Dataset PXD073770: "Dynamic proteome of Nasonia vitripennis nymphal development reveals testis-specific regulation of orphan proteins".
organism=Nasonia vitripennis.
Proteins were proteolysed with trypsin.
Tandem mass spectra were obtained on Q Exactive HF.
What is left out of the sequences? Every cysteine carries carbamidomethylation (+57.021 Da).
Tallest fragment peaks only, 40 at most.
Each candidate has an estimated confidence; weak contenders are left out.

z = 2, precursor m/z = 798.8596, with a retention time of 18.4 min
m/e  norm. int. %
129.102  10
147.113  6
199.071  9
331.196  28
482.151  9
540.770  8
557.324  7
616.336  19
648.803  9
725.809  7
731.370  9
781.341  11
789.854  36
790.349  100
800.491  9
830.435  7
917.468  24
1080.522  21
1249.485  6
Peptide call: QGDSEYSVDREPSK (confident)
Mods: none | Molecular formula: C65H101N19O28 | From protein: ethanolamine-phosphate cytidylyltransferase (100117898, A0A7M7G492) | Protein positions: 148-161 | Taxon: Nasonia vitripennis | Precursor neutral mass: 1595.705 Da
Marked peaks:
y1-H2O 129.10
y1 147.11
y3 331.20
y9++ 540.77
y5 616.34
y11++ 648.80
b13++ 725.81
y6 731.37
precursor-H2O++ 789.85
precursor-NH3++ 790.35
y7 830.44
y8 917.47
y9 1080.52
b11-NH3 1249.49